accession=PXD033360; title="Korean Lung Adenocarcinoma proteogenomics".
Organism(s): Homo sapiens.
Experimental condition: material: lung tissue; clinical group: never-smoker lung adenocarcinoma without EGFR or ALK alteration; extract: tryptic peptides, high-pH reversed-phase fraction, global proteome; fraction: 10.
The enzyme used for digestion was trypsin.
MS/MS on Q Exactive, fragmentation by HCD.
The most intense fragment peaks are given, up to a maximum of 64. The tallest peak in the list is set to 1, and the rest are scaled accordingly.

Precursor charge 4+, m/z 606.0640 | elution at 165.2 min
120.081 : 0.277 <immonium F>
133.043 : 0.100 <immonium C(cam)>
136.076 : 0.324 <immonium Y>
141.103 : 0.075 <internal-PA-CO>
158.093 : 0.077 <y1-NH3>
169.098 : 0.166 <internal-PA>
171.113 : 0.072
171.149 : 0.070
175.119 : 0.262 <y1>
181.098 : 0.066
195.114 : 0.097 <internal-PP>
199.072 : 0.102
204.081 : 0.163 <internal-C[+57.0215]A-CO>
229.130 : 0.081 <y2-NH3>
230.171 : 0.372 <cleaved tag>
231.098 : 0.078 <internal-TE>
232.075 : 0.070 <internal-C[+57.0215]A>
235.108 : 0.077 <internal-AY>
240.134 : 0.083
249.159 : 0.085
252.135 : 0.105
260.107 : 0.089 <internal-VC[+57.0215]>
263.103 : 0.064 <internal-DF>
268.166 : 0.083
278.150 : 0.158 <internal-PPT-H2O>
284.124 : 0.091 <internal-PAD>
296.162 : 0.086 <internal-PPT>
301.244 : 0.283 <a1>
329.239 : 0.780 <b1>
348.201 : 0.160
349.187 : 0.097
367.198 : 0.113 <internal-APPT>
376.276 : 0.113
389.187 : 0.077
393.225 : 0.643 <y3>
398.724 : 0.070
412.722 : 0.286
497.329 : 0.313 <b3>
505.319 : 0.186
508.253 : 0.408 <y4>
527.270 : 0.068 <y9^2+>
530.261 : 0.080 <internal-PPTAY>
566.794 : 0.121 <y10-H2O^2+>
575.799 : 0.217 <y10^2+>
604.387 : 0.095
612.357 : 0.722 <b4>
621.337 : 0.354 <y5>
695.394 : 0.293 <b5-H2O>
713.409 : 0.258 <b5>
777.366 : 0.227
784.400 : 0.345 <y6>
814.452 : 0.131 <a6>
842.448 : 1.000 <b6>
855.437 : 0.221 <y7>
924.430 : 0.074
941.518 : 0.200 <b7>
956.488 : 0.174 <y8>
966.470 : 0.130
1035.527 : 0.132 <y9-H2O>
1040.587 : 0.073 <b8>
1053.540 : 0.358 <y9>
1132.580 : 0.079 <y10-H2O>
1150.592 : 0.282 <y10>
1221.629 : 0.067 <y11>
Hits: {"[+229.1629]-VPADTEVVC[+57.0215]APPTAYIDFAR": "99%"}
Theoretical neutral mass: 2420.2249 Da; Precursor error: +0.8 ppm; Explained intensity: 83%; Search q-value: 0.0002; From protein: Triosephosphate isomerase (TPI1, P60174); Neutral mass: 2420.227 Da; Order not shown by the fragments: P2-A3, F18-A19